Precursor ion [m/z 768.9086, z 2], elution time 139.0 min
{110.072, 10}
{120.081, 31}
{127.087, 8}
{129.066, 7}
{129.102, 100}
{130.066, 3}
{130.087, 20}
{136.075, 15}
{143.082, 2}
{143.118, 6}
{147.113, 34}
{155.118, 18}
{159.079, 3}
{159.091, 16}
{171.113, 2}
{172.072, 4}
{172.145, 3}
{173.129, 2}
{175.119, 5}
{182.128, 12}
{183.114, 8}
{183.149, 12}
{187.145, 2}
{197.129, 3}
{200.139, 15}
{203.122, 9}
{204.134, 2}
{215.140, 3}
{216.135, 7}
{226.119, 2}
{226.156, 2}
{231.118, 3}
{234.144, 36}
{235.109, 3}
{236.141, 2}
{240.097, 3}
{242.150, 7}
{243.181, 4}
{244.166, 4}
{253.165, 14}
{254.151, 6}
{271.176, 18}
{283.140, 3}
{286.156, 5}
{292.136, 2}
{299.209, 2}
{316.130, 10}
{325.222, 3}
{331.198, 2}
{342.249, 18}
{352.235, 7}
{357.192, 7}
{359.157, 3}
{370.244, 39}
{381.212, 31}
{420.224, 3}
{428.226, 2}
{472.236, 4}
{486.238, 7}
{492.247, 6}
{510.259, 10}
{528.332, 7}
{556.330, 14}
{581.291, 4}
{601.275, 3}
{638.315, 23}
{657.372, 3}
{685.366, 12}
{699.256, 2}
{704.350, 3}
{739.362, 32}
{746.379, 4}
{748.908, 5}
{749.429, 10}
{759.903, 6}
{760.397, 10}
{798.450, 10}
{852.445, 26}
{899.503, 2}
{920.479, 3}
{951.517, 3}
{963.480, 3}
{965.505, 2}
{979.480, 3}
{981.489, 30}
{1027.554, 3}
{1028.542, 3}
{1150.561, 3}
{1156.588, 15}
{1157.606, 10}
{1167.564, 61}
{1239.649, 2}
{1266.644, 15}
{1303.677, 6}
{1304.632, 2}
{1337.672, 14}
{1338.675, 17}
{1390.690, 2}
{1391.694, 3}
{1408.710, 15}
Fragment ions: 120.081: immonium F, 129.066: internal-GA, 129.102: y1-H2O, 130.087: y1-NH3, 143.082: internal-AA, 143.118: internal-AV-CO, 147.113: y1, 159.091: immonium W, 171.113: internal-AV, 172.145: a2, 182.128: b2-H2O, 183.114: b2-NH3, 187.145: internal-IT-CO, 197.129: internal-IT-H2O, 200.139: b2, 215.140: internal-IT, 216.135: y2-H2O, 234.144: y2, 235.109: internal-FS, 242.150: internal-AAV, 243.181: a3, 253.165: b3-H2O, 254.151: b3-NH3, 271.176: b3, 286.156: internal-VW, 316.130: internal-WE, 342.249: a4, 352.235: b4-H2O, 357.192: internal-AVW, 359.157: internal-TGAE, 370.244: b4, 381.212: y3, 428.226: internal-AAVW, 486.238: internal-AVWE, 492.247: y4-H2O, 510.259: y4, 528.332: a5, 556.330: b5, 581.291: y5, 638.315: y6, 657.372: a6, 685.366: b6, 739.362: y7, 759.903: precursor-H2O²⁺, 760.397: precursor-NH3²⁺, 798.450: b7, 852.445: y8, 899.503: b8, 963.480: y9-H2O, 981.489: y9, 1027.554: b10, 1156.588: b11, 1167.564: y10, 1266.644: y11, 1303.677: b12, 1337.672: y12, 1338.675: y12 isotope, 1390.690: b13, 1391.694: y13-NH3, 1408.710: y13
Hits: {"KAAVWEITGAEFSK": "near certain, 99%"}
Modifications: none
Elemental formula: C71H109N17O21
Intensity explained: 82%
Backbone bonds with an ion: 13 of 13
Protein match: DNA ligase 3 (LIG3, P49916)
Protein positions: 778-791
Observed mass: 1535.803 Da

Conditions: Organism(s): Homo sapiens. Sample details: strain: LoVo. Proteolytic enzyme: trypsin. Fragmented by HCD.